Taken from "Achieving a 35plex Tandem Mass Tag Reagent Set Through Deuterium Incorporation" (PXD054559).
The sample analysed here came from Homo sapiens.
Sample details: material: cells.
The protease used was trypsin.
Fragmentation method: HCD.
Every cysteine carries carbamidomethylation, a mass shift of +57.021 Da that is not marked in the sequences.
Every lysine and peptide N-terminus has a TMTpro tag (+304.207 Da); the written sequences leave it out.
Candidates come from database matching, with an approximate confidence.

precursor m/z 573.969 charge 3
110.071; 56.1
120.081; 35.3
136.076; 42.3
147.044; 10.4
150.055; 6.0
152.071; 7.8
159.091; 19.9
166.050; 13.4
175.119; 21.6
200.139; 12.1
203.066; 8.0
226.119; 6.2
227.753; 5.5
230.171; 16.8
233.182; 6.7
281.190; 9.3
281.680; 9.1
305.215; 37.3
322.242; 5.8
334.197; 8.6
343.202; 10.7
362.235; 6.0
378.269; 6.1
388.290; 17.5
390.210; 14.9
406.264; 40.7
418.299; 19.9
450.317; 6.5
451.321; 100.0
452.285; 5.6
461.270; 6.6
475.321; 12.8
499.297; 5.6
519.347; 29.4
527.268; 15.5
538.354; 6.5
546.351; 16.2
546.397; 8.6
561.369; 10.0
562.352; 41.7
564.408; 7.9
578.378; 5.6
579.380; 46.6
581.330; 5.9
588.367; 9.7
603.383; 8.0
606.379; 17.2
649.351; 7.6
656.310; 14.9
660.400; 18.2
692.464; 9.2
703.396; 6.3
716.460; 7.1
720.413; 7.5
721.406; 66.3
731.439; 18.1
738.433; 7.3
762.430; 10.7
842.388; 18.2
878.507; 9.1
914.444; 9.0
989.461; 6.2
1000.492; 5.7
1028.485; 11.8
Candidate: LQNAFWEHGASR, very strong, 99%
Modified residues: only the fixed ones
Calculated mass: 1718.8813 Da
Intensity explained: 29%
Bond coverage: 8 of 11
From protein: RelA-associated inhibitor (PPP1R13L, Q8WUF5)
Position in protein: 378-389
Observed mass: 1718.885 Da
Stretches of unproven order: Q2-N3, G9-S11
Annotation: immonium H 110.071 | tag ion 305.215 | immonium F 120.081 | y1 175.119 | b1 418.299 | immonium W 159.091 | y7 842.388 | b3 660.400 | b4 731.439 | y5 527.268 | y4 390.210 | y6 656.310 | b5 878.507 | y8 989.461